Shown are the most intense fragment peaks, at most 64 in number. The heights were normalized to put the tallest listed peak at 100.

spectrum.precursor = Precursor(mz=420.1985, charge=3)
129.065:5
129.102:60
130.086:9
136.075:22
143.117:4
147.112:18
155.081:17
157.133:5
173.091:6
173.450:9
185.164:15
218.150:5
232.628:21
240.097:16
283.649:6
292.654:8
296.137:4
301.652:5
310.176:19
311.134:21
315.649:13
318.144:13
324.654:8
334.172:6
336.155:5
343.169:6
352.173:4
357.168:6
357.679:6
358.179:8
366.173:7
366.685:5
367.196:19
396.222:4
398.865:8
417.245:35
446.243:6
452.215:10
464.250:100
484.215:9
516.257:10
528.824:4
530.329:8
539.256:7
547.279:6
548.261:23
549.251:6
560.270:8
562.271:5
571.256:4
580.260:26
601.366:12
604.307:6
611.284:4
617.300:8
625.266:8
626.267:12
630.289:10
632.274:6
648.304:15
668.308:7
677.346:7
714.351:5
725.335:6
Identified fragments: 464.250 -> y4, 129.102 -> y1-H2O, 580.260 -> y10++, 548.261 -> y10-CH4SO++, 136.075 -> immonium Y, 232.628 -> y4++, 310.176 -> y2, 367.196 -> y3, 147.112 -> y1, 648.304 -> b6, 318.144 -> PGY internal, 315.649 -> b6-H2O++, 630.289 -> b6-H2O, 130.086 -> y1-NH3, 398.865 -> parent-CH4SO+++, 324.654 -> b6++, 668.308 -> y6, 604.307 -> y6-CH4SO, 446.243 -> y4-H2O, 571.256 -> y10-H2O++, 611.284 -> y5
Assignment: VKDM(+15.99)TGM(+15.99)PGYK
Match confidence: 99%
Mods: oxidation on M4 and oxidation on M7
Formula: C53H87N13O18S2
Backbone bonds with an ion: 7 of 10
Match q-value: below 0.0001
Measured neutral mass: 1257.574 Da

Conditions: The sample: material: cell lysate; treatment: vehicle (DMSO); time: 4 h. Peptides were generated by digestion with trypsin. The mass spectrometer was Orbitrap Fusion.